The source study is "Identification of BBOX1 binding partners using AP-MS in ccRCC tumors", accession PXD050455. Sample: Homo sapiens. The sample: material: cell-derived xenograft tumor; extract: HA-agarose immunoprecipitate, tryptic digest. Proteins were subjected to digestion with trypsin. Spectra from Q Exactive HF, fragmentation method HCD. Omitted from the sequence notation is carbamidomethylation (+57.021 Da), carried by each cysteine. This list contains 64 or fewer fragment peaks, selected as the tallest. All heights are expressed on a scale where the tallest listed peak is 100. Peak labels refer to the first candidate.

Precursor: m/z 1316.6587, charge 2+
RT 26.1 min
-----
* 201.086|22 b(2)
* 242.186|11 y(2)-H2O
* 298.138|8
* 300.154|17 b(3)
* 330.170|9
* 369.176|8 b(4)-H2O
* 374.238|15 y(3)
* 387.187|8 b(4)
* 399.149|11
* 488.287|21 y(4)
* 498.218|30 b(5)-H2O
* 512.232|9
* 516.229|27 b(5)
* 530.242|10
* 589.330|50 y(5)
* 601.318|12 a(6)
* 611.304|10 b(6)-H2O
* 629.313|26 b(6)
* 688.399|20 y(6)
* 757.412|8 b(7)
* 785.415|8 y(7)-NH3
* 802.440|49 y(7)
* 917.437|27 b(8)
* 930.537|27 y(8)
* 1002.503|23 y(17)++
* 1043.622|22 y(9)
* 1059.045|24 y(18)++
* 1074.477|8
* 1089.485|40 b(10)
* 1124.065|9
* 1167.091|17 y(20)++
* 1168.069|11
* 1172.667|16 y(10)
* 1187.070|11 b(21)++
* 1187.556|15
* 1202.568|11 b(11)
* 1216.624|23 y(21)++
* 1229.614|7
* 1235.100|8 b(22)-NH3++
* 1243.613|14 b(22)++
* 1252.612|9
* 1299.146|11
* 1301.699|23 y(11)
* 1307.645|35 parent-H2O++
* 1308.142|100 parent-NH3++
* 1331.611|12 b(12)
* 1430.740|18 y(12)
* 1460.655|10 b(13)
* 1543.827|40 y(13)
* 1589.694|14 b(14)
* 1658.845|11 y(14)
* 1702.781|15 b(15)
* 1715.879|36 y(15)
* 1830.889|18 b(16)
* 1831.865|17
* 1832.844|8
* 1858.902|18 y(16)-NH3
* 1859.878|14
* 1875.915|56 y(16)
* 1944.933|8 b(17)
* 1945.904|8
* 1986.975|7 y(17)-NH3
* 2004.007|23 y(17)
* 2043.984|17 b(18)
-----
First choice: AEVSELKCGDLEEELKNVTNNLK [99%]
Mods: only the fixed ones
Elemental formula: C110H186N30O42S
Calculated monoisotopic mass: 2631.3062 Da
Precursor mass error: -1.3 ppm
Matched intensity: 87%
Bond coverage: 21 of 22
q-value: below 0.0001
From protein: Tropomyosin alpha-4 chain (TPM4, P67936)
Protein positions: 147-169
Residues whose order the peaks leave open: A1-E2